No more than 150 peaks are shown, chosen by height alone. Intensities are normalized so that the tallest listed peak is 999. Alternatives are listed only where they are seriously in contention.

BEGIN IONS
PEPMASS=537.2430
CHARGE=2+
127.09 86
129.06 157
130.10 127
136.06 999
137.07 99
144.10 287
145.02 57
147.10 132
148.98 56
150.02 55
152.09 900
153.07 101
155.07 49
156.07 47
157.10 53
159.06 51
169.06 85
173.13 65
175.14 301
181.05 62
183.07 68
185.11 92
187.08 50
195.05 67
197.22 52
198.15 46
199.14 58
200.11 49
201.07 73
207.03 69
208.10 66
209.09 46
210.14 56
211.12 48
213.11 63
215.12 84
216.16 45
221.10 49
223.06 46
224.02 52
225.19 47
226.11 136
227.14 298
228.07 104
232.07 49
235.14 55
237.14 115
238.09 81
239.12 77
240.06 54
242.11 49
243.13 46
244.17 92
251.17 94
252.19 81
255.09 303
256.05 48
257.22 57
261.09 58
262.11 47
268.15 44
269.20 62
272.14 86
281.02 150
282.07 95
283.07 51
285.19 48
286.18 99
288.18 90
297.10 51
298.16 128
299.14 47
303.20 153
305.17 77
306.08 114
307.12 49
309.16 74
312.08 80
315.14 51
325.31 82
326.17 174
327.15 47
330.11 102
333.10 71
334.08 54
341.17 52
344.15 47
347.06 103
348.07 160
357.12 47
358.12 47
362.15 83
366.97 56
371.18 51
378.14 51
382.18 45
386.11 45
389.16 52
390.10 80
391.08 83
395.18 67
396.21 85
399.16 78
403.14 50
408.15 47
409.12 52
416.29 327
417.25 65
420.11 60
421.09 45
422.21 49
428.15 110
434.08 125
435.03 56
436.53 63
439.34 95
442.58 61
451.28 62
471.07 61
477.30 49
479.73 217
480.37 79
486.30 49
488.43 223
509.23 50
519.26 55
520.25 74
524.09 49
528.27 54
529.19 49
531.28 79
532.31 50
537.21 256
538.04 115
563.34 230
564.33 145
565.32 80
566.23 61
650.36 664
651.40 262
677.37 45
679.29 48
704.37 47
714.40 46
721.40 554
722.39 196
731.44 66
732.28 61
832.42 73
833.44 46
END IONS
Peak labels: 650.36 y(5), 721.40 y(6), 416.29 y(3), 255.09 b(3)-H3PO4, 175.14 y(1), 651.40 y(5) M+1, 563.34 y(4), 488.43 precursor-H3PO4^2, 722.39 y(6) M+1, 326.17 b(4)-H3PO4, 303.20 y(2), 286.18 y(2)-NH3, 127.09 b(2)-H3PO4, 207.03 b(2)-H2O, 417.25 y(3) M+1, 285.19 y(2)-H2O
Hits:
#1 GS[Phospho]QASFLQR: 0.99
Monoisotopic mass: 1072.4703 Da; Mass error: +1.1 ppm; Share of listed intensity explained: 24%; Backbone bonds with an ion: 6 of 8; Protein's organism: Mus musculus; Observed mass: 1072.471 Da

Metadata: Sample species: Mus musculus. Spectra from Orbitrap Fusion Lumos. Expect fragment mass errors of up to 0.5 m/z.